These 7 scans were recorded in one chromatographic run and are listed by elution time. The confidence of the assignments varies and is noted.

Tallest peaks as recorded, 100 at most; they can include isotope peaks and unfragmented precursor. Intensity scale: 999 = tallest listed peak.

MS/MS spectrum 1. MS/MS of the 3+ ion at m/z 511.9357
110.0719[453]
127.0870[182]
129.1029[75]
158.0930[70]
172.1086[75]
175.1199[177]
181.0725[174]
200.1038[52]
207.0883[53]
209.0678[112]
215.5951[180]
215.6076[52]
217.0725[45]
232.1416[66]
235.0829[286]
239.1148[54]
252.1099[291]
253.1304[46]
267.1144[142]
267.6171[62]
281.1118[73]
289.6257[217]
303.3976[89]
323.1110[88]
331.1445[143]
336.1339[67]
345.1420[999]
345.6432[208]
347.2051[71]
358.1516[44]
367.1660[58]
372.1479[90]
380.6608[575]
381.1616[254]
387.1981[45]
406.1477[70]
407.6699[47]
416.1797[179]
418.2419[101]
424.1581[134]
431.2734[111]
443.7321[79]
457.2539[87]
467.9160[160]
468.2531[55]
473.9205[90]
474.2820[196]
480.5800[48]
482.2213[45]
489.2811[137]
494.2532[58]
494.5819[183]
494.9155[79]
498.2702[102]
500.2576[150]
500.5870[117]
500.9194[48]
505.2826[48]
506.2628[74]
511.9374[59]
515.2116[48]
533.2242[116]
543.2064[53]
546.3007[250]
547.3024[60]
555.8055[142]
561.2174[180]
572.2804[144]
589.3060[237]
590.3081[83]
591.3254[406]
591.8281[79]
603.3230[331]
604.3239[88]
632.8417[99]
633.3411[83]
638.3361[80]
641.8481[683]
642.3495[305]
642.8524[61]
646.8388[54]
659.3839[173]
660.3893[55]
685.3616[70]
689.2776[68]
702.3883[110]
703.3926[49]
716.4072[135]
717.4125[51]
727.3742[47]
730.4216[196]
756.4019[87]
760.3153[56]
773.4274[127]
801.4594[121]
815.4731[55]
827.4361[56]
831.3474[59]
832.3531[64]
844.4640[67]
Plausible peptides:
1. NHTATH[+57.0215]VINAAATR: very likely
Calculated mass: 1532.7808 Da
Precursor error: +2.9 ppm
Matched intensity: 33%
Bonds covered: 12 of 13
Explained peaks: imm(H) 110.0719; y1-NH3 158.0930; y1 175.1199; b2-NH3 235.0829; b2 252.1099; b3-NH3 336.1339; y3 347.2051; y4 418.2419; y13^3+ 473.9205; y5 489.2811; y9^2+ 505.2826; precursor-NH3^3+ 506.2628; precursor^3+ 511.9374; y10^2+ 555.8055; y11^2+ 591.3254; y11^2+ isotope 591.8281; y6 603.3230; y6 isotope 604.3239; y12-H2O^2+ 632.8417; y12-H2O^2+ isotope 633.3411; y12^2+ 641.8481; y12^2+ isotope 642.3495; y12^2+ 2nd isotope 642.8524; y7 716.4072; y7 isotope 717.4125; y8 815.4731

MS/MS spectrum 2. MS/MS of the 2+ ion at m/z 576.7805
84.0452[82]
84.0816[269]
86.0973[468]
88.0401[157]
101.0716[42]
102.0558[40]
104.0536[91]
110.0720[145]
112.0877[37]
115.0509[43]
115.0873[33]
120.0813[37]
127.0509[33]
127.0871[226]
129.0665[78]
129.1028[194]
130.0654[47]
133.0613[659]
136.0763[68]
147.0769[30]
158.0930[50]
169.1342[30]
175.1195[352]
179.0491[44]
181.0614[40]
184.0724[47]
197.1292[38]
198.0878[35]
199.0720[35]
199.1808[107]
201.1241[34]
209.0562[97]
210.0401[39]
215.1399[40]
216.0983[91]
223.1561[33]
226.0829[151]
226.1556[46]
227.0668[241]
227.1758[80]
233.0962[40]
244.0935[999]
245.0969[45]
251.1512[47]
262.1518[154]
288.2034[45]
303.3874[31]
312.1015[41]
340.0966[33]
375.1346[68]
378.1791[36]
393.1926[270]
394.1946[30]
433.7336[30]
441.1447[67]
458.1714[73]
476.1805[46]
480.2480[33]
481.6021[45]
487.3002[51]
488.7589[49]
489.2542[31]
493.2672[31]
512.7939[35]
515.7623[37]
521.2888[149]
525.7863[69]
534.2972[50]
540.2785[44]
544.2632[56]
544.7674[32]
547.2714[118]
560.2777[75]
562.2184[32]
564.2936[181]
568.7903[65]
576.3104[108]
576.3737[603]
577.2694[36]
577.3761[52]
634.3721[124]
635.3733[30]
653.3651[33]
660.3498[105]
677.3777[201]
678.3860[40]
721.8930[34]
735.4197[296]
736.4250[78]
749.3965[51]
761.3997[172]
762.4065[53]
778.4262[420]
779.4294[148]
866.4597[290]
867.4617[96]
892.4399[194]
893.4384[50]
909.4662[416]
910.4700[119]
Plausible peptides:
1. DQMTLK[+43.0058]MSR: very likely
Calculated mass: 1151.5427 Da
Precursor error: +3.2 ppm
Matched intensity: 51%
Bonds covered: 7 of 8
Explained peaks: imm(Q-NH3) 84.0452; imm(L/I) 86.0973; a1 88.0401; imm(Q) 101.0716; imm(M) 104.0536; imm(R-NH3) 112.0877; y1-NH3 158.0930; y1 175.1195; TL-H2O internal 197.1292; TL internal 215.1399; a2 216.0983; b2-H2O 226.0829; b2-NH3 227.0668; MT internal 233.0962; b2 244.0935; b2 isotope 245.0969; y2 262.1518; b3 375.1346; y3 393.1926; y3 isotope 394.1946; b4-H2O 458.1714; b4 476.1805; y4-NH3 547.2714; y4 564.2936; y5-NH3 660.3498; y5 677.3777; y5 isotope 678.3860; y6-NH3 761.3997; y6-NH3 isotope 762.4065; y6 778.4262; y6 isotope 779.4294; y7-NH3 892.4399; y7-NH3 isotope 893.4384; y7 909.4662; y7 isotope 910.4700

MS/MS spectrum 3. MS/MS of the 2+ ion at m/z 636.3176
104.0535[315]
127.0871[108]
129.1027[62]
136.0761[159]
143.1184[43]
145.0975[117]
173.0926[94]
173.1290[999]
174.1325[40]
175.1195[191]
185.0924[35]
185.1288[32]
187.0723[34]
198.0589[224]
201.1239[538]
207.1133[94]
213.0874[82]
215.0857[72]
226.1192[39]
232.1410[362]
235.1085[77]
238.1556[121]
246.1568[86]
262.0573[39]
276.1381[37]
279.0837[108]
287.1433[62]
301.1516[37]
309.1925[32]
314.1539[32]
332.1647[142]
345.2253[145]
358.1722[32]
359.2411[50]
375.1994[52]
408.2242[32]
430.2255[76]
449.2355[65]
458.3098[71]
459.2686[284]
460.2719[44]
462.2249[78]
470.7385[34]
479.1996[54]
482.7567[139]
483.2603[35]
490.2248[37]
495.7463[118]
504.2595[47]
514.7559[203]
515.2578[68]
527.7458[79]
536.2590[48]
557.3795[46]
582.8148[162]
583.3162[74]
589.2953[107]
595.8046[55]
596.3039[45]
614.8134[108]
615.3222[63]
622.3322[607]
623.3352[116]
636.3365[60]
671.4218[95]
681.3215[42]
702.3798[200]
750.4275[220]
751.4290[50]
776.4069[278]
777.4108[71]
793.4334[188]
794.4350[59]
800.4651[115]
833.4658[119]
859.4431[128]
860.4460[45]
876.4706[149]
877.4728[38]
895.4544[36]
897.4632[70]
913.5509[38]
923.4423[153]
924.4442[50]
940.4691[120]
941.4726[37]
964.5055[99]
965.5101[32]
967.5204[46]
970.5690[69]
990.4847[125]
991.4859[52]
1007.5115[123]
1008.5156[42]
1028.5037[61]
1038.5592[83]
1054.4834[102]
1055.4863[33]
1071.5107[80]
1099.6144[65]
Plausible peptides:
1. SLMM[+15.9949]K[+43.0058]YNIGR: very likely
Calculated mass: 1270.6162 Da
Precursor error: +3.5 ppm
Matched intensity: 54%
Bonds covered: 8 of 9
Explained peaks: imm(M) 104.0535; imm(Y) 136.0761; a2 173.1290; a2 isotope 174.1325; y1 175.1195; b2 201.1239; y2 232.1410; MM[+15.9949] internal 279.0837; b3-H2O 314.1539; b3 332.1647; y3 345.2253; y4 459.2686; y4 isotope 460.2719; y7-NH3^2+ 462.2249; y7^2+ 470.7385; b4 479.1996; y8-CH4SO^2+ 504.2595; y8-NH3^2+ 527.7458; y8^2+ 536.2590; y5 622.3322; y5 isotope 623.3352; y6-NH3 776.4069; y6-NH3 isotope 777.4108; y6 793.4334; y6 isotope 794.4350; y7-CH4SO 876.4706; y7-CH4SO isotope 877.4728; y7-NH3 923.4423; y7-NH3 isotope 924.4442; y7 940.4691; y7 isotope 941.4726; y8-CH4SO 1007.5115; y8-CH4SO isotope 1008.5156; y8-NH3 1054.4834; y8-NH3 isotope 1055.4863; y8 1071.5107

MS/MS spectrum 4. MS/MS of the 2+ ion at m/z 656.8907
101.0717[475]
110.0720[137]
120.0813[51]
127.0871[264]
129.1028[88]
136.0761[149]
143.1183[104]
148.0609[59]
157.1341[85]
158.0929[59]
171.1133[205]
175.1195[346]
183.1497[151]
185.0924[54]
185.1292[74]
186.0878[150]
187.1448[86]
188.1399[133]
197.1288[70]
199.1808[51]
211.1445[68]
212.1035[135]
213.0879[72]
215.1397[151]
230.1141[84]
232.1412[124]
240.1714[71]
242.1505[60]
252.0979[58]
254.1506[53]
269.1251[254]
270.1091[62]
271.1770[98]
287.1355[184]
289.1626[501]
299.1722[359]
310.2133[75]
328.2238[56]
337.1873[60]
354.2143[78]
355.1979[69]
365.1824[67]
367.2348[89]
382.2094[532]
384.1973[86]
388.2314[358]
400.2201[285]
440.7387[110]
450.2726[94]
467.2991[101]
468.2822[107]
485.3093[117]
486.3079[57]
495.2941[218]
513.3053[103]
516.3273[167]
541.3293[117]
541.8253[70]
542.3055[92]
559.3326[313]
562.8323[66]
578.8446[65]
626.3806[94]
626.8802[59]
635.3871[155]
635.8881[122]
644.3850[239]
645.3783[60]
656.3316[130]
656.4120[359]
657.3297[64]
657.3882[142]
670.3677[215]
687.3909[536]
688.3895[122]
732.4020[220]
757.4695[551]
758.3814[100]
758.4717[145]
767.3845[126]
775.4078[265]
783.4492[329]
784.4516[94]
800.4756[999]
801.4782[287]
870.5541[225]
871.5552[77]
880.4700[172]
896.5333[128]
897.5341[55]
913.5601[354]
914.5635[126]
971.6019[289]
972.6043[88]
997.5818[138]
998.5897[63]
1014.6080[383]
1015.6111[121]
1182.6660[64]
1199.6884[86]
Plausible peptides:
1. IGQTIIQK[+43.0058]VGGR: very likely
Calculated mass: 1311.7623 Da
Precursor error: +3.5 ppm
Matched intensity: 60%
Bonds covered: 11 of 11
Explained peaks: imm(Q) 101.0717; a2 143.1183; y1-NH3 158.0929; b2 171.1133; y1 175.1195; GQ internal 186.0878; TI-CO internal 187.1448; TI-H2O internal 197.1288; QT-H2O internal 212.1035; TI internal 215.1397; QT internal 230.1141; y2 232.1412; IQ internal 242.1505; GQT-H2O internal 269.1251; a3 271.1770; GQT internal 287.1355; y3 289.1626; b3 299.1722; TII-H2O internal 310.2133; TII internal 328.2238; b4-H2O 382.2094; y4 388.2314; b4 400.2201; a5 485.3093; a5 isotope 486.3079; b5-H2O 495.2941; b5 513.3053; y5-NH3 542.3055; y5 559.3326; y10-H2O^2+ 562.8323; y6-NH3 670.3677; y6 687.3909; y6 isotope 688.3895; y7-NH3 783.4492; y7-NH3 isotope 784.4516; y7 800.4756; y7 isotope 801.4782; y8-NH3 896.5333; y8-NH3 isotope 897.5341; y8 913.5601; y8 isotope 914.5635; y9-NH3 997.5818; y9-NH3 isotope 998.5897; y9 1014.6080; y9 isotope 1015.6111; y11-NH3 1182.6660; y11 1199.6884

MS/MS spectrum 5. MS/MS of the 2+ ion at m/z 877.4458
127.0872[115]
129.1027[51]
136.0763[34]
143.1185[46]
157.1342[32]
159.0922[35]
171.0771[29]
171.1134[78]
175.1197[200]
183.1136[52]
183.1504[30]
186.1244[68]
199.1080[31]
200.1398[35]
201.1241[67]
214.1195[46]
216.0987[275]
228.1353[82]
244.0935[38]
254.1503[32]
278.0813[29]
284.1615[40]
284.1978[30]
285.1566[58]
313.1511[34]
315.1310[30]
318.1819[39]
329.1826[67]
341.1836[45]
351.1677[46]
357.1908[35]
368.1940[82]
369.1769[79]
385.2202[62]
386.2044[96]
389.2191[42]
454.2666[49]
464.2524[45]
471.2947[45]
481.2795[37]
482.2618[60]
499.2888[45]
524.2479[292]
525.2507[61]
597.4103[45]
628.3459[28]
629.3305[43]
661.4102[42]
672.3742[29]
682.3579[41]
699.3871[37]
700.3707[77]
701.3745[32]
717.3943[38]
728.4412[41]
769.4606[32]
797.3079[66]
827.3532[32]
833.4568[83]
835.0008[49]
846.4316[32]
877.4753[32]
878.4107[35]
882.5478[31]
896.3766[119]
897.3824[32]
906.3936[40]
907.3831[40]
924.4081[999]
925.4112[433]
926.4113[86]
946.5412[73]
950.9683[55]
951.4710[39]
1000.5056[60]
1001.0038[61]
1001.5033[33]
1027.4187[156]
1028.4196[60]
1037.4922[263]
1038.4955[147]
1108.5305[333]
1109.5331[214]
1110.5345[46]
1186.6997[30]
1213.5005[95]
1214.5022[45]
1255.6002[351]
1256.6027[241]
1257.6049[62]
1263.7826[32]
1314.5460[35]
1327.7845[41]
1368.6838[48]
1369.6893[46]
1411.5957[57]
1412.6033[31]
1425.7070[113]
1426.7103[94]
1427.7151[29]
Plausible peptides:
1. TNLGLFALPSTDYGER: near certain
Calculated mass: 1752.8683 Da
Precursor error: +5.0 ppm
Matched intensity: 68%
Bonds covered: 10 of 15
Cleavage: one end was not made by the enzyme
Explained peaks: imm(Y) 136.0763; LG-CO internal 143.1185; LG internal 171.1134; y1 175.1197; NL-CO internal 200.1398; b2 216.0987; NL internal 228.1353; LGL internal 284.1978; NLG internal 285.1566; GLF internal 318.1819; b3 329.1826; b4-H2O 368.1940; b4-NH3 369.1769; b4 386.2044; GLFA internal 389.2191; a5 471.2947; b5-H2O 481.2795; b5-NH3 482.2618; b5 499.2888; y4 524.2479; y4 isotope 525.2507; b6-H2O 628.3459; b6-NH3 629.3305; b7-H2O 699.3871; b7-NH3 700.3707; b7-NH3 isotope 701.3745; b7 717.3943; y7 827.3532; y8-H2O 906.3936; y8-NH3 907.3831; y8 924.4081; y8 isotope 925.4112; y8 2nd isotope 926.4113; y9 1037.4922; y9 isotope 1038.4955; y10 1108.5305; y10 isotope 1109.5331; y10 2nd isotope 1110.5345; y11 1255.6002; y11 isotope 1256.6027; y11 2nd isotope 1257.6049; y12 1368.6838; y12 isotope 1369.6893; y13 1425.7070; y13 isotope 1426.7103; y13 2nd isotope 1427.7151

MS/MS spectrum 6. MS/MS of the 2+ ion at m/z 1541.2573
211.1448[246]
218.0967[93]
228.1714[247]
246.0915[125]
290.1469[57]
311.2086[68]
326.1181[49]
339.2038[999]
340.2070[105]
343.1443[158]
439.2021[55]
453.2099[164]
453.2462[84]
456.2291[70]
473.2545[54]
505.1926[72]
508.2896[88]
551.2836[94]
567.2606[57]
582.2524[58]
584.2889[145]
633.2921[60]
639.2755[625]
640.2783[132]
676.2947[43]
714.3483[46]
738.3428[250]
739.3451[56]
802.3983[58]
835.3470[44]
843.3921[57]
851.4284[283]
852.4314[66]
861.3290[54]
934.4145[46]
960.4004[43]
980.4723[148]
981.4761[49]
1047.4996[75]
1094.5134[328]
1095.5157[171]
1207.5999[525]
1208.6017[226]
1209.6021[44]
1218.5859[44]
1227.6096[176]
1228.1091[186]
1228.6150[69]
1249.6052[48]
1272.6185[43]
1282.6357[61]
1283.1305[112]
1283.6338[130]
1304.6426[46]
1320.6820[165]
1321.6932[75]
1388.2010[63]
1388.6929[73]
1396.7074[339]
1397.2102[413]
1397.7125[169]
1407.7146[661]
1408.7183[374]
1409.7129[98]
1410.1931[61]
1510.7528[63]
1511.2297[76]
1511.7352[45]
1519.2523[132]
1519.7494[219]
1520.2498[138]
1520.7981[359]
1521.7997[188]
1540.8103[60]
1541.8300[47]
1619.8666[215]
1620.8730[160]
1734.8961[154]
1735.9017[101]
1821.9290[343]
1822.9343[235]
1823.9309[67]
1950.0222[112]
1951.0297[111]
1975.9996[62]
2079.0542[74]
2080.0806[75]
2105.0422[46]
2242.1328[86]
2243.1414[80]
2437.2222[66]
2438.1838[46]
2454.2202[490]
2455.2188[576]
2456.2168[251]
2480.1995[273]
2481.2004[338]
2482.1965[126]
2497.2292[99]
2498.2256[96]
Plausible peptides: unassigned

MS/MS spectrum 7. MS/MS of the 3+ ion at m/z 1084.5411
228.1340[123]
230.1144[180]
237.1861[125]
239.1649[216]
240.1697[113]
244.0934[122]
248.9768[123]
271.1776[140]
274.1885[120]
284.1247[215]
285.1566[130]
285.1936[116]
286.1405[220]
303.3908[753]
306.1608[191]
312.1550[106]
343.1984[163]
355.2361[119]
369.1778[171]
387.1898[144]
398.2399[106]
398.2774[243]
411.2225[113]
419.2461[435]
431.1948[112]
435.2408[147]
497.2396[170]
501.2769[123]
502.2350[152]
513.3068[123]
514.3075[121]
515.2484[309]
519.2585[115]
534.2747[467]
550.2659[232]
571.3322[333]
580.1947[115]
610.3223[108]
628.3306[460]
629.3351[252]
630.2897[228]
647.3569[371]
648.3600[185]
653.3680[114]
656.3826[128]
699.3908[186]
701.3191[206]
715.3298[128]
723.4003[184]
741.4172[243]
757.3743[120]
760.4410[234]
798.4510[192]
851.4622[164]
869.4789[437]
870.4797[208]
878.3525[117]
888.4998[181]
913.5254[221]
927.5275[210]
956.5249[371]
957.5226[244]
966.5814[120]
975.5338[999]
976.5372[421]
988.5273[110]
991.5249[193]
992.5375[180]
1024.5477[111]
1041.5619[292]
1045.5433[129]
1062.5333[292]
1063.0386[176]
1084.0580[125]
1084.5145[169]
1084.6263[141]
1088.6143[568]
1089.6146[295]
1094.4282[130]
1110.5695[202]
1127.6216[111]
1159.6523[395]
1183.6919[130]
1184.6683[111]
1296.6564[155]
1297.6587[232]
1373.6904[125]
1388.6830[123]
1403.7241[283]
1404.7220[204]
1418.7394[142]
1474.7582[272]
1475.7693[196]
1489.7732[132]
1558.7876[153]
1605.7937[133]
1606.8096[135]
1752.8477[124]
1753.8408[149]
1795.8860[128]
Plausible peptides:
1. DAVTQILGAPADFAQM[+15.9949]MADEAISQILDLMR at M+1: likely
2. DAVTQILGAPADFAQMM[+15.9949]ADEAISQILDLMR at M+1: long shot
The site of the modification is ambiguous.
Explained peaks for the first candidate: TQ internal 230.1144; PAD internal 284.1247; b3 286.1405; y2 306.1608; TQI internal 343.1984; QIL internal 355.2361; b4-H2O 369.1778; b4 387.1898; y3 419.2461; PADF internal 431.1948; b5-H2O 497.2396; PADFA internal 502.2350; b5 515.2484; y4 534.2747; y10-H2O^2+ 571.3322; b6-H2O 610.3223; b6 628.3306; b6 isotope 629.3351; PADFAQ internal 630.2897; y5 647.3569; y5 isotope 648.3600; b7-H2O 723.4003; b7 741.4172; y6 760.4410; b9-H2O 851.4622; b9 869.4789; b9 isotope 870.4797; y7 888.4998; y8 975.5338; y8 isotope 976.5372; y9 1088.6143; y9 isotope 1089.6146; y10 1159.6523; y12 1403.7241; y12 isotope 1404.7220; y13 1474.7582; y13 isotope 1475.7693; y14 1605.7937; y14 isotope 1606.8096; y15 1752.8477; y15 isotope 1753.8408

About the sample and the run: This sample is of Methanococcus maripaludis origin. The study asks which genes and proteins of the methanogenic archaeon Methanococcus maripaludis respond to selenium supply. Five replicate cultures grown with selenite (culture 0) were serially passaged eight times in selenium-free medium (cultures 1 to 8), and the proteome and transcriptome of selenium-adequate and selenium-depleted cells were compared. Selenium sources and putative transporter mutants were further tested with a reporter strain. Recorded for this sample: strain: JJ (DSM 2067); genome: CP026606; material: cells; medium: McSe medium. Digestion protease: trypsin. For these measurements the instrument was Q Exactive and fragmentation was done by HCD.